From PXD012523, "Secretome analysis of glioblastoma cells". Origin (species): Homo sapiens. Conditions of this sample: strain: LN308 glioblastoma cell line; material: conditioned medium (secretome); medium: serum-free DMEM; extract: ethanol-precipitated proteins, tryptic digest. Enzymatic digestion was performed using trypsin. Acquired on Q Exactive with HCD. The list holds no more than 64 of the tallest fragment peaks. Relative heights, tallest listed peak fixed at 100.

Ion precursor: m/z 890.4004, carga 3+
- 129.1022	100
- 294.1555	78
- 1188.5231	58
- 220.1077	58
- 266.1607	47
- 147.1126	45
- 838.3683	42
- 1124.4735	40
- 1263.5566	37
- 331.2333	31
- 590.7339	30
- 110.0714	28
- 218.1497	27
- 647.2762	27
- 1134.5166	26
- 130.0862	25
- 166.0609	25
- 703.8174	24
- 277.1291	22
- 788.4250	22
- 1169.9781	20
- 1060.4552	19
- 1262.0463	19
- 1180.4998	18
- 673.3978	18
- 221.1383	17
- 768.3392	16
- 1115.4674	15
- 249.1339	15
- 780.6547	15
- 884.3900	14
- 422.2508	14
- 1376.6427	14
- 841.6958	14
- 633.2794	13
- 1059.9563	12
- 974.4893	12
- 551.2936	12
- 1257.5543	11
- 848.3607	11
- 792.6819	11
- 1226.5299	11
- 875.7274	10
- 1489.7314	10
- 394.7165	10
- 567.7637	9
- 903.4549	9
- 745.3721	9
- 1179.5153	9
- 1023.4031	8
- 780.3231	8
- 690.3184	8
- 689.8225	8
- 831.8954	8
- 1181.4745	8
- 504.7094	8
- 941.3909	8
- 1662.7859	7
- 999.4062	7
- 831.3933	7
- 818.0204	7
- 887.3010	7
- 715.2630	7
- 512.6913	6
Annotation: y1 (147.1126) | y2 (218.1497) | y3 (331.2333) | y6 (673.3978) | y7 (788.4250) | y7++ (394.7165) | y8 (903.4549) | y9 (974.4893) | y10 (1134.5166) | y10++ (567.7637) | y11 (1263.5566) | y12 (1376.6427) | y13 (1489.7314) | y13++ (745.3721) | y15++ (831.3933) | y18++ (1059.9563) | y19++ (1124.4735) | y20++ (1188.5231) | y20+++ (792.6819) | b2 (294.1555) | b3 (422.2508) | b4 (551.2936) | b7++ (504.7094) | b9++ (590.7339) | b10++ (647.2762) | b11++ (703.8174) | b12++ (768.3392) | b13++ (848.3607) | b15++ (941.3909) | b19++ (1169.9781) | b20++ (1226.5299) | b21++ (1262.0463) | y1-H2O (129.1022) | y1-NH3 (130.0862) | y19-H2O++ (1115.4674) | y20-H2O++ (1179.5153) | a2 (266.1607) | prec-H2O+++ (884.3900) | imm H (110.0714) | y15++ 13C (831.8954) | y18++ 13C (1060.4552)
ID: VH(+57.02)KEC(+57.02)C(+57.02)HGDLLEC(+57.02)ADDRADLAK 0.60 or (+57.02)-VHKEC(+57.02)C(+57.02)HGDLLEC(+57.02)ADDRADLAK 0.10
Positional isomers that this scan does not fully resolve.
Measured neutral mass: 2668.179 Da